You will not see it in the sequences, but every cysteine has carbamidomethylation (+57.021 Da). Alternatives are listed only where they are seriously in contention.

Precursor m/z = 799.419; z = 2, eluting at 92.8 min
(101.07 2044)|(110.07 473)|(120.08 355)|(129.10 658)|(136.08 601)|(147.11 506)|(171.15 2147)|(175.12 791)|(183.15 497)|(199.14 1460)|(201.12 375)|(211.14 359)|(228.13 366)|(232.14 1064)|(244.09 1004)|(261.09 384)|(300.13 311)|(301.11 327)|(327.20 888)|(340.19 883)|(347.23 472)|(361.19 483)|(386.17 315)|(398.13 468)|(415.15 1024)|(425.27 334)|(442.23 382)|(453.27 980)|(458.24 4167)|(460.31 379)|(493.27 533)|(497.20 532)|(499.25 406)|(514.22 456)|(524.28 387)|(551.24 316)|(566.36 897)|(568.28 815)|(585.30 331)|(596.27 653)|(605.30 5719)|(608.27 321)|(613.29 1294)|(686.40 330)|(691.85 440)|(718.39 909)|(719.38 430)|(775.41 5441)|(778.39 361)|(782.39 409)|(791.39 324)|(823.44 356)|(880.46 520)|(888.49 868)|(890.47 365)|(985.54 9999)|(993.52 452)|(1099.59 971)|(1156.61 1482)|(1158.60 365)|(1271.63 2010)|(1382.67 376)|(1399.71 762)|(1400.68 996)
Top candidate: VVQDGNPIGIFPEGR, 0.99
Theoretical neutral mass: 1596.8260 Da | Neutral mass: 1596.823 Da
Ions assigned:
101.07  Imm-Q
120.08  Imm-F
171.15  a2
175.12  y1
183.15  internal PI-CO
199.14  b2
211.14  internal PI
228.13  internal VQ
232.14  y2
244.09  internal QD
301.11  internal QDG
327.20  b3
415.15  internal QDGN
442.23  b4
458.24  y4
493.27  y9^2+
499.25  b5
585.30  a6
596.27  b6-NH3
605.30  y5
613.29  b6
691.85  y13-NH3^2+
718.39  y6
775.41  y7
823.44  b8
880.46  b9
888.49  y8
985.54  y9
993.52  b10
1099.59  y10
1156.61  y11
1271.63  y12
1382.67  y13-NH3
1399.71  y13

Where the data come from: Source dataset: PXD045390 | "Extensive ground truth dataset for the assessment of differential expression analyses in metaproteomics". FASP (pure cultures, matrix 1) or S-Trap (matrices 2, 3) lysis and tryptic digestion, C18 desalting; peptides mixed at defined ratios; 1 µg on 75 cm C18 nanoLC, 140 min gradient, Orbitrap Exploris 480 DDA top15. Cleaved with trypsin. Mass spectrometer Orbitrap Exploris 480, fragmentation HCD.